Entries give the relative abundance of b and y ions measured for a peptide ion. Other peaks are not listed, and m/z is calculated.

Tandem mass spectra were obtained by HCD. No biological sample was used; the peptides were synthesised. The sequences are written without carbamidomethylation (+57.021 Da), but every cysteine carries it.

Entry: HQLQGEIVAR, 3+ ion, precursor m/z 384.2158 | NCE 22
173.116; 5 y3++
175.119; 12 y1
229.658; 12 y4++
246.156; 34 y2
254.137; 13 b4++
266.125; 17 b2
282.648; 11 b5++
345.224; 100 y3
347.169; 5 b6++
379.209; 26 b3
458.309; 73 y4
507.267; 23 b4
564.289; 28 b5
587.351; 10 y5
644.373; 42 y6
693.331; 55 b6
806.416; 11 b7

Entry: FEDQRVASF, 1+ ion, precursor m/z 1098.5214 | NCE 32
277.118; 1 b2
520.204; 3 b4
579.325; 3 y5
676.305; 10 b5
707.383; 100 y6
775.373; 3 b6
822.410; 10 y7
846.410; 2 b7
933.442; 4 b8
951.453; 24 y8

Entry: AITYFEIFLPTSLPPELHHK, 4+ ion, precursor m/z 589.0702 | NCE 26
147.113; 1 y1
185.128; 12 b2
284.172; 3 y2
286.176; 4 b3
419.231; 44 y11+++
421.231; 3 y3
429.235; 19 y7++
449.239; 1 b4
456.926; 5 y12+++
485.777; 2 y8++
529.293; 5 y9++
534.315; 2 y4
579.817; 6 y10++
596.308; 2 b5
628.343; 100 y11++
635.680; 1 y16+++
663.357; 1 y5
684.885; 9 y12++
725.350; 12 b6
758.420; 8 y13++
760.410; 7 y6
761.412; 3 y19+++
814.962; 4 y14++
838.435; 15 b7
857.463; 47 y7
879.483; 3 y15++
953.017; 6 y16++
970.547; 3 y8
985.503; 11 b8
1057.579; 4 y9
1158.627; 1 y10
1255.679; 3 y11

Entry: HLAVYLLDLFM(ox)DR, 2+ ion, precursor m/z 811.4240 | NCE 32
175.119; 20 y1
251.150; 100 b2
290.146; 1 y2
322.187; 32 b3
421.256; 24 b4
584.319; 10 b5
697.334; 12 y5
812.361; 11 y6
925.445; 15 y7
1038.529; 13 y8
1201.592; 23 y9
1300.661; 17 y10
1371.698; 37 y11
1484.782; 9 y12